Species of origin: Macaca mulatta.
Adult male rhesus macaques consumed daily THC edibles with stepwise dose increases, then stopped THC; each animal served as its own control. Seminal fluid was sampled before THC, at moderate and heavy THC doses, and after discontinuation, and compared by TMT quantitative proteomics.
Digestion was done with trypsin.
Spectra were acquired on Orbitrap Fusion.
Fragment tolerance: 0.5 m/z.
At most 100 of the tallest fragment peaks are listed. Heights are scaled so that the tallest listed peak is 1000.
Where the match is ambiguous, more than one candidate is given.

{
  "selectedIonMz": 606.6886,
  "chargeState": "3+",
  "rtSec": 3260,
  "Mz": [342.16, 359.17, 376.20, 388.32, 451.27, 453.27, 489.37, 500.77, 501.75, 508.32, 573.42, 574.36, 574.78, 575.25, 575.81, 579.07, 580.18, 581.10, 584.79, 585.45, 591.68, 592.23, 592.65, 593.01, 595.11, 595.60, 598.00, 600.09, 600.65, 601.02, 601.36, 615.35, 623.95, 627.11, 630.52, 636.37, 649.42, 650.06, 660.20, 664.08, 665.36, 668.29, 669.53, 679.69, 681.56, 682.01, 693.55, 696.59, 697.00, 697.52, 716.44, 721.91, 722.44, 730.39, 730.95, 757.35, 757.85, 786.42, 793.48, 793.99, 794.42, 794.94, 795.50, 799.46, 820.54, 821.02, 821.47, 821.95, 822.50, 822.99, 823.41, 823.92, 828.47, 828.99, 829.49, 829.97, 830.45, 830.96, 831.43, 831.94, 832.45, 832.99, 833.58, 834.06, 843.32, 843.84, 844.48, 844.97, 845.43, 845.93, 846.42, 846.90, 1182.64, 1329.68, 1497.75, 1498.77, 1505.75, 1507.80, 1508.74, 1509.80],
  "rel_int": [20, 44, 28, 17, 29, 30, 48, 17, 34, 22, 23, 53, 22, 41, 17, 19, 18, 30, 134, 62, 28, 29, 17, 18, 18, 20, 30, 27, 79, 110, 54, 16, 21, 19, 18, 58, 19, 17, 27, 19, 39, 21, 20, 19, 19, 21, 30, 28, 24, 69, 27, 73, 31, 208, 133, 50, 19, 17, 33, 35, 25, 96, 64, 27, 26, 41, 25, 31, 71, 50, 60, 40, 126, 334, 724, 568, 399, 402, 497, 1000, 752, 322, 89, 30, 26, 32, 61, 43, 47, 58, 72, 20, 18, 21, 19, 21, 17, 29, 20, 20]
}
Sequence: (+304.21)-AIFYNNK(+304.21)PSR - 0.90
Modified residues: a TMTpro tag on the N-terminus and a TMTpro tag on K7
Formula: C71[13C]14H134N18[15N]4O21
Monoisotopic mass: 1817.0445 Da
Precursor error: -0.3 ppm
Bond coverage: 7 of 9
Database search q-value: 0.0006
Precursor neutral mass: 1817.044 Da
Order not fixed by the main ion series: N6-K7, P8-S9
Matched peaks:
ion	m/z
b7 2+	730.39
precursor-H2O 3+	601.02
b9 2+	822.50
b3	636.37
b2	489.37
y3	359.17
y8 2+	665.36
y5 2+	453.27
b1	376.20
b4	799.46
y8	1329.68
y7	1182.64